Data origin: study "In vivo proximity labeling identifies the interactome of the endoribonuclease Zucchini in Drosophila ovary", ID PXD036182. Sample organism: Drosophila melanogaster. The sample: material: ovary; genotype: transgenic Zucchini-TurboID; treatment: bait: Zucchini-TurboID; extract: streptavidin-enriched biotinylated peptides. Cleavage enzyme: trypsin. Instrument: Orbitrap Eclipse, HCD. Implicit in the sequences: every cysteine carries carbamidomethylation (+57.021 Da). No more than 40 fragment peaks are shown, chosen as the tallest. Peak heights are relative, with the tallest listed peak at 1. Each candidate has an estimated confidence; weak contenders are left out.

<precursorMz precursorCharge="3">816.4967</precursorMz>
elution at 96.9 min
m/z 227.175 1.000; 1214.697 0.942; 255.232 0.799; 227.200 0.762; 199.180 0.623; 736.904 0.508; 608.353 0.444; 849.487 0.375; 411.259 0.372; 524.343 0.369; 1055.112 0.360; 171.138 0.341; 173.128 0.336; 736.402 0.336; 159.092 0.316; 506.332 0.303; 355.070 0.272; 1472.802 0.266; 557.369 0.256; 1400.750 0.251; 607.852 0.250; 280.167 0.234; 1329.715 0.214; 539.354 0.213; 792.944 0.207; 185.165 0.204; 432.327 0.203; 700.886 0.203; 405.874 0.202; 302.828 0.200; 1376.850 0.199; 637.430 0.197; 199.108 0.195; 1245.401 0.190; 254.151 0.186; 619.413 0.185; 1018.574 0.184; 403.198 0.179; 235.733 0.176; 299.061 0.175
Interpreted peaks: {"y9": 1018.574, "y11 +PV": 1214.697, "y11++": 607.852, "y12 +D": 1329.715, "y13 +A": 1400.750, "y13++": 700.886, "y14++ +A": 736.402, "y15++ +L": 792.944, "y16++ +L": 849.487, "b2 +LL": 227.175, "b6": 637.430, "b6-H2O": 619.413, "a2": 199.180, "LPTV internal": 411.259, "PTVLL internal": 524.343, "y14++ isotope": 736.904}
Candidates:
1. LLLPTVLLLAADPVANVRFNVAK - 90%
Modifications: none | Chemical formula: C115H195N29O29 | Theoretical neutral mass: 2446.4676 Da | Error: +0.3 ppm | Matched intensity: 47% | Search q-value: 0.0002 | Protein match: Serine/threonine-protein phosphatase PP2A 65 kDa regulatory subunit (Pp2A-29B, P36179) | Neutral mass: 2446.468 Da | Order not shown by the fragments: L3-V6, P13-V14, A15-K23